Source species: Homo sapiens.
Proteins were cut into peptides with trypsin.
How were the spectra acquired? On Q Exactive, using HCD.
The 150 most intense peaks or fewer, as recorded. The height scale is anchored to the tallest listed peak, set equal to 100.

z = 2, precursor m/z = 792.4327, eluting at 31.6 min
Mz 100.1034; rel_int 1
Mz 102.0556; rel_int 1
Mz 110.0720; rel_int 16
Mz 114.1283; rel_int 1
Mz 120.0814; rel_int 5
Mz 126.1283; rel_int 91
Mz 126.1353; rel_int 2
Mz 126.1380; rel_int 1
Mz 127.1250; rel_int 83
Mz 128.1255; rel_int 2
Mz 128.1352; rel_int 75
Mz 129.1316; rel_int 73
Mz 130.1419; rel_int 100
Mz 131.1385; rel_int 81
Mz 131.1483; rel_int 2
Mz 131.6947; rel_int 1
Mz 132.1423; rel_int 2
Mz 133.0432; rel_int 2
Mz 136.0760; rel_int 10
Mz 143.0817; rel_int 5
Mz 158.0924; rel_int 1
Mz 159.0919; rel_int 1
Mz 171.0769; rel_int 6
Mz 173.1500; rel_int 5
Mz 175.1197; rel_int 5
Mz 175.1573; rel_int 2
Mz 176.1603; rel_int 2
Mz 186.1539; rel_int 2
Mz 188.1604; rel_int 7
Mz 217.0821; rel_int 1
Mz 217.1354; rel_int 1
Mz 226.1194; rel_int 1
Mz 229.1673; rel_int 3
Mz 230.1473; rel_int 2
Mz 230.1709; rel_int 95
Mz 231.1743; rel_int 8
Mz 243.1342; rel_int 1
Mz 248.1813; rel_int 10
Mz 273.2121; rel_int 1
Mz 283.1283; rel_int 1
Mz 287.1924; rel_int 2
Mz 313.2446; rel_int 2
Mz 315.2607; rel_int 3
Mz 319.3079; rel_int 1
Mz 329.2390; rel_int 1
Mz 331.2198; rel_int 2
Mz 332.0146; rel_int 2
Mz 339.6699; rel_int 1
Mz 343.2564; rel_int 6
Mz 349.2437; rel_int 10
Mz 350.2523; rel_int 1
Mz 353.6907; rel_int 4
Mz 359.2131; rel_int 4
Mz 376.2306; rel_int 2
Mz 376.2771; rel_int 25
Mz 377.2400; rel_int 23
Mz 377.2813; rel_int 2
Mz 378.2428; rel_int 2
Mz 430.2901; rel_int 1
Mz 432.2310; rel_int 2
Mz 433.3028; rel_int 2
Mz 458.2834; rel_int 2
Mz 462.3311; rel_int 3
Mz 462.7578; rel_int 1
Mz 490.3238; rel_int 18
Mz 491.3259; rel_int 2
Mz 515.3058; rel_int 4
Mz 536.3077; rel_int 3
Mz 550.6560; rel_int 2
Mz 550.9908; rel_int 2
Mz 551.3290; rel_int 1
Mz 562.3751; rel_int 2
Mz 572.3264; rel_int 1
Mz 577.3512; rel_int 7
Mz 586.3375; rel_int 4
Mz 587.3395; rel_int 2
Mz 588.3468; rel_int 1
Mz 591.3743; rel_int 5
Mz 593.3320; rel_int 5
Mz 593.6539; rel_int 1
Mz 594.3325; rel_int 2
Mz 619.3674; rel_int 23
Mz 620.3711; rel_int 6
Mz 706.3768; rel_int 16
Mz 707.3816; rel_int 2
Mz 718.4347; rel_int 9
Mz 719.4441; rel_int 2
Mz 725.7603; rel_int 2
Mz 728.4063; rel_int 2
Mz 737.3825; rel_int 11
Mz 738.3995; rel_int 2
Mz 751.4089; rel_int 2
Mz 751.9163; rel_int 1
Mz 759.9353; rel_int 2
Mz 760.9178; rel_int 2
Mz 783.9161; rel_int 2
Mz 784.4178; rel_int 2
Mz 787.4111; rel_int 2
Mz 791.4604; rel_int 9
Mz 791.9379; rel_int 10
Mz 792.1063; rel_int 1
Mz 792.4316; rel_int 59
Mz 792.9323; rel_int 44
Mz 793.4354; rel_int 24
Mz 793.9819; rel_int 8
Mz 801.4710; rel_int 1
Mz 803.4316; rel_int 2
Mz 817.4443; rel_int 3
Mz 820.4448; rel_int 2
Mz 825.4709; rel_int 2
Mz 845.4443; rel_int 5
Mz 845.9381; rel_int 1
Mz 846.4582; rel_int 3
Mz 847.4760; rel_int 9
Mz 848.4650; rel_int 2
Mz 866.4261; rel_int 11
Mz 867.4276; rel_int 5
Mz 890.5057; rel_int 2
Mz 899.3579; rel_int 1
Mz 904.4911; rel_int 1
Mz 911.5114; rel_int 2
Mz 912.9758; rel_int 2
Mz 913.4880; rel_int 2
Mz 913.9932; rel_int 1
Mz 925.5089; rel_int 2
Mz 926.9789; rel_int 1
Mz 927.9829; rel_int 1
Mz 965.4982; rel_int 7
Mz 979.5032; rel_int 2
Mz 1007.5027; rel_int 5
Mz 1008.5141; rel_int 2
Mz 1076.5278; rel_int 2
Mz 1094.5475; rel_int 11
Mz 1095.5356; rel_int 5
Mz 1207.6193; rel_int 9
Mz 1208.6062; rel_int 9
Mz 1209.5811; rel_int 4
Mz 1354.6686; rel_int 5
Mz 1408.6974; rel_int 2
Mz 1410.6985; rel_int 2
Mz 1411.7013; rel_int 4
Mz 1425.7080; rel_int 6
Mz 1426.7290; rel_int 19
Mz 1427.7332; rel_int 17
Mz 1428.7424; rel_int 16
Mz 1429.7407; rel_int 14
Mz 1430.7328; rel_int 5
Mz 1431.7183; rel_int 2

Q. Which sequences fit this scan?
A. (+229.16)-FIEVEC(+57.02)SNK(+229.16), secure, 99%

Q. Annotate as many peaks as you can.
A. 376.2771 [y(1)], 577.3512 [y(3)], 737.3825 [y(4)], 866.4261 [y(5)], 965.4982 [y(6)], 1207.6193 [y(8)], 377.2400 [b(1)], 490.3238 [b(2)], 619.3674 [b(3)], 718.4347 [b(4)], 847.4760 [b(5)], 1007.5027 [b(6)], 1094.5475 [b(7)], 1076.5278 [b(7)-H2O], 349.2437 [a(1)], 462.3311 [a(2)], 591.3743 [a(3)], 783.9161 [parent-NH3^2+], 792.4316 [parent^2+], 102.0556 [E immonium], 120.0814 [F immonium], 133.0432 [C(cam) immonium], 230.1709 [tag ion], 126.1283 [tag reporter], 126.1353 [tag reporter], 127.1250 [tag reporter], 128.1255 [tag reporter], 128.1352 [tag reporter], 129.1316 [tag reporter], 130.1419 [tag reporter], 131.1385 [tag reporter], 131.1483 [tag reporter], 132.1423 [tag reporter isotope], 231.1743 [tag ion isotope], 377.2813 [y(1) isotope], 378.2428 [b(1) isotope], 491.3259 [b(2) isotope], 620.3711 [b(3) isotope], 719.4441 [b(4) isotope], 784.4178 [parent-NH3^2+ isotope], 792.9323 [parent^2+ isotope], 793.4354 [parent^2+ 2nd isotope], 867.4276 [y(5) isotope], 1008.5141 [b(6) isotope]

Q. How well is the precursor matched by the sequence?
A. Error in ppm: +4.9 (calculated m/z 792.4288).

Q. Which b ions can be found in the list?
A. b1, b2, b3, b4, b5, b6 and b7.